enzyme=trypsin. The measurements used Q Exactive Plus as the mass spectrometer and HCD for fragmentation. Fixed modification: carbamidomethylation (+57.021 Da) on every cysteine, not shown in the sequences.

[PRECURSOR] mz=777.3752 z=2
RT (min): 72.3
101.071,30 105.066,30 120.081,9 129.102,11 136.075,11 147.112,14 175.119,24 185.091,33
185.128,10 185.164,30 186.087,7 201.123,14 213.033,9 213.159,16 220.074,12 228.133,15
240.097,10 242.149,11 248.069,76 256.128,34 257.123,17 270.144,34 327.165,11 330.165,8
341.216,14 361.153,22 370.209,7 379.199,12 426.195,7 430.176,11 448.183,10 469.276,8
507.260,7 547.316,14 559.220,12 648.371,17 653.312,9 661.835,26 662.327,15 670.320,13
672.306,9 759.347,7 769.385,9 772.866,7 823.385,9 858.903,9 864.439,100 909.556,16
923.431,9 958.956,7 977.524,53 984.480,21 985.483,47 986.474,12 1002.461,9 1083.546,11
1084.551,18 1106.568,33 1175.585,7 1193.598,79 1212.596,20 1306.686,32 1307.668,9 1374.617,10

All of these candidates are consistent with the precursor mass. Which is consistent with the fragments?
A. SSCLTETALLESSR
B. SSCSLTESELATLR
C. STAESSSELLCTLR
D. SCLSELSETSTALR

D. Matched b and y ions: 3 for A, 1 for B, 1 for C and 11 for D.

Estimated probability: 0.99
Fragment ions:
m/z 175.12: y1
m/z 185.13: int(AL)
m/z 201.12: int(LS)
m/z 220.07: a2
m/z 248.07: b2
m/z 330.17: int(LSE)
m/z 361.15: b3
m/z 430.18: b4-H2O
m/z 448.18: b4
m/z 547.32: y5
m/z 559.22: b5-H2O
m/z 648.37: y6
m/z 672.31: b6-H2O
m/z 864.44: y8
m/z 977.52: y9
m/z 1106.57: y10
m/z 1175.59: y11-H2O
m/z 1193.60: y11
m/z 1306.69: y12
Probable second peptide in the scan: VLQQVSQVYQTMK (2+), giving y1 147.11, b2 213.16, b3 341.22, y3 379.20, b4 469.28, y4 507.26, y5 670.32, y6 769.39, y8 984.48, y9 1083.55